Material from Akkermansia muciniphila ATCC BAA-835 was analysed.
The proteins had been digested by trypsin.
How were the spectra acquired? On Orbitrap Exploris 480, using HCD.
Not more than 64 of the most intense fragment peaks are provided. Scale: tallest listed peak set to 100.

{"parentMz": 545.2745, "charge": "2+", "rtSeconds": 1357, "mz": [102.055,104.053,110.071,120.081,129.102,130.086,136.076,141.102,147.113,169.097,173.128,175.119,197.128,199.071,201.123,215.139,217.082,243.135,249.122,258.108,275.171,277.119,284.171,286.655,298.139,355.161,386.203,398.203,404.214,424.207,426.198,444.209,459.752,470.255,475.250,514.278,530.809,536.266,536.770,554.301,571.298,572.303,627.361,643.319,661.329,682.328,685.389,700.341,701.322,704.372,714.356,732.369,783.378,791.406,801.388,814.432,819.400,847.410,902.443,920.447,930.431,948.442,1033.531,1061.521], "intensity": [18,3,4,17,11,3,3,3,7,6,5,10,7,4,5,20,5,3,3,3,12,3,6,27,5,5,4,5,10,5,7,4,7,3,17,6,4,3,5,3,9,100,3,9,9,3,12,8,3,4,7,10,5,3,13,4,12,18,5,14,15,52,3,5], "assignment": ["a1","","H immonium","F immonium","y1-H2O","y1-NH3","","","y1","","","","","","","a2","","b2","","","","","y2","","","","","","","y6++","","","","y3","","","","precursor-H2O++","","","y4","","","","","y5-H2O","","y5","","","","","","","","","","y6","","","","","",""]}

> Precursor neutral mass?
1088.534 Da, found by subtracting 1.00728 from the m/z and multiplying the difference by 2.

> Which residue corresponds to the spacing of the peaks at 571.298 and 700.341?
Between the peaks lies a gap of 129.043, matching glutamate (E), for which the residue mass is 129.043.

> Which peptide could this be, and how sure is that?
{"EIFETWHK": "secure"}
Likely interfering peptide: EFRVEASELPAEGAK/3 at m/z 544.95, with 275.171 y3 | 277.119 b2 | 404.214 y4 | 475.250 y5 | 572.303 y6 | 661.329 b5 | 685.389 y7 | 732.369 b6 | 814.432 y8 | 819.400 b7 | 948.442 b8 | 1061.521 b9